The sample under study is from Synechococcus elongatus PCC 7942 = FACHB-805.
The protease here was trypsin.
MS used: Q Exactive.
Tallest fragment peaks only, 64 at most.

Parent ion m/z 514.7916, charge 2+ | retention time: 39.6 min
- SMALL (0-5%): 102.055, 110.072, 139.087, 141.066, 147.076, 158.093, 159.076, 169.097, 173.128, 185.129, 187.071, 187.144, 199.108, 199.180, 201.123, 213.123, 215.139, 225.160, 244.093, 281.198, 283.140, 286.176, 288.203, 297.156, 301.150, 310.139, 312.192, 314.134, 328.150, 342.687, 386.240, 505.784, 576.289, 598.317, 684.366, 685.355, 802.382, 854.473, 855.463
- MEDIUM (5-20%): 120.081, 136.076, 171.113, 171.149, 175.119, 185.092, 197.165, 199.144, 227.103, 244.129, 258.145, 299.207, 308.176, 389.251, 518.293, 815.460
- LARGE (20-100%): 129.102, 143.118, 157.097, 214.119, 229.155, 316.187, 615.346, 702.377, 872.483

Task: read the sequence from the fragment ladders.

The precursor has m/z 514.7916 and charge 2+, which gives a neutral mass of 1027.569 Da.

Reading from the C-terminal end, the y series starts at water plus a proton (19.018):
y1 175.119: +156.101 = R
y2 288.203: +113.084 = L/I
y3 389.251: +101.048 = T
y4 518.293: +129.042 = E
y5 615.346: +97.053 = P
y6 702.377: +87.031 = S
y7 815.460: +113.083 = L/I
y8 872.483: +57.023 = G
Delta mass, final y ion to intact peptide (MH+): 156.09 = a gap that fits R, or G + V (order open)

b fragments, read from the N-terminus, starting with one proton (1.007):
b ion 157.097: +156.090 = a gap that fits R, or G + V (order open)
b ion 214.119: +57.022 = G

Together the steps give <gap 156.090>GLSPETLR, with each open stretch written as its mass. Leu and Ile weigh the same, so both are written L.

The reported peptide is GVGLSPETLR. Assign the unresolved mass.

GV weighs 156.090, for the gap of 156.090.
Total: 1027.566 Da calculated, 1027.569 Da from the precursor.

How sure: 99%
Labelled peaks: 102.06 = Imm-E; 129.10 = a2; 139.09 = b2-18; 143.12 = internal-GL-28; 157.10 = b2; 158.09 = y1-17; 171.11 = internal-GL; 173.13 = internal-LS-28; 175.12 = y1; 185.09 = internal-SP; 187.14 = internal-TL-28; 199.11 = internal-PE-28; 201.12 = internal-LS; 214.12 = b3; 215.14 = internal-TL; 227.10 = internal-PE; 258.15 = internal-GLS; 288.20 = y2; 308.18 = y5^2; 310.14 = internal-PET-18; 314.13 = internal-SPE; 328.15 = internal-PET; 342.69 = y6-18^2; 389.25 = y3; 505.78 = prec-18^2; 518.29 = y4; 598.32 = y5-17; 615.35 = y5; 684.37 = y6-18; 685.36 = y6-17; 702.38 = y6; 815.46 = y7; 855.46 = y8-17; 872.48 = y8